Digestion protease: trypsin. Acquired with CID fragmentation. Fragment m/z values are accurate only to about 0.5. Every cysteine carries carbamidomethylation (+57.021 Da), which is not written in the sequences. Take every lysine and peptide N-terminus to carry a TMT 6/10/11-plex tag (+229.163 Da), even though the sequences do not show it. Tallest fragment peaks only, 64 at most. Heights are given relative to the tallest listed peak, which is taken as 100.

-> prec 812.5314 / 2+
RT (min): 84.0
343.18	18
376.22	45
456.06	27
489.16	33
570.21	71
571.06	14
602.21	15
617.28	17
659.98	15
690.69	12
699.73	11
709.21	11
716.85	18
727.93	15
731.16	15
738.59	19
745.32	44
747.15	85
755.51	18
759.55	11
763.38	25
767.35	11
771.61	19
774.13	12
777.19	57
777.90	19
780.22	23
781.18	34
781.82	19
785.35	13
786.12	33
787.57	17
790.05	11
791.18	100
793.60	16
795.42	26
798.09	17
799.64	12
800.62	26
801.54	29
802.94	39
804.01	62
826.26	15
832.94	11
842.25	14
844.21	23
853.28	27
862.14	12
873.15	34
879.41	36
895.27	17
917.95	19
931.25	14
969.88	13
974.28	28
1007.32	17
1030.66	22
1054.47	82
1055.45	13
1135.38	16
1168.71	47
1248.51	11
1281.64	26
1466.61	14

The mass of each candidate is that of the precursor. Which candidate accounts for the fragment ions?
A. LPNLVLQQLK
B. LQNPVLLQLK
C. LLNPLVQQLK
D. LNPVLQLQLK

LLNPLVQQLK, choice C.

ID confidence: very strong
Marked peaks:
376.22	y1
489.16	y2
617.28	y3
745.32	y4
1054.47	y7
1168.71	y8
1281.64	y9
343.18	b1
456.06	b2
570.21	b3
780.22	b5
879.41	b6
1248.51	b9
763.38	b5-NH3
571.06	b3 13C
1055.45	y7 13C